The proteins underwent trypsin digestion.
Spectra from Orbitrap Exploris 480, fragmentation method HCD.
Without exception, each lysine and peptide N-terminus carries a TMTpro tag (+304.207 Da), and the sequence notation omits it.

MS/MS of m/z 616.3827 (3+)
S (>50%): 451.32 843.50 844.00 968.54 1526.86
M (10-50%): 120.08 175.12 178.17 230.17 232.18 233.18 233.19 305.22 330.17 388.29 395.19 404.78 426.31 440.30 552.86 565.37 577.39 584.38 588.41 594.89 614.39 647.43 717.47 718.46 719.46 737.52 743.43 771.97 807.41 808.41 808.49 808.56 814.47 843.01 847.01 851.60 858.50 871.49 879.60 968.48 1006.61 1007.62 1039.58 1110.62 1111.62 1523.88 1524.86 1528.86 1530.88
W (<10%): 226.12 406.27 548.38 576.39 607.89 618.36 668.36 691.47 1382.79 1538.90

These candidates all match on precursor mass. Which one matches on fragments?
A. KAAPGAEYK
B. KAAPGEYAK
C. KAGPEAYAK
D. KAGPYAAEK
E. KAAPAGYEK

KAAPGAEYK, labeled A.

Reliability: 0.99
Labelled peaks:
mz,ion
968.54,y6
451.32,y1
440.30,b3^2+
404.78,b2^2+
614.39,y2
879.60,b3
1039.58,y7
305.22,intact tag
743.43,y3
552.86,b6^2+
737.52,b1
1111.62,y8 M+1
871.49,y5
1110.62,y8
814.47,y4
808.56,b2
851.60,a3
226.12,int(APG)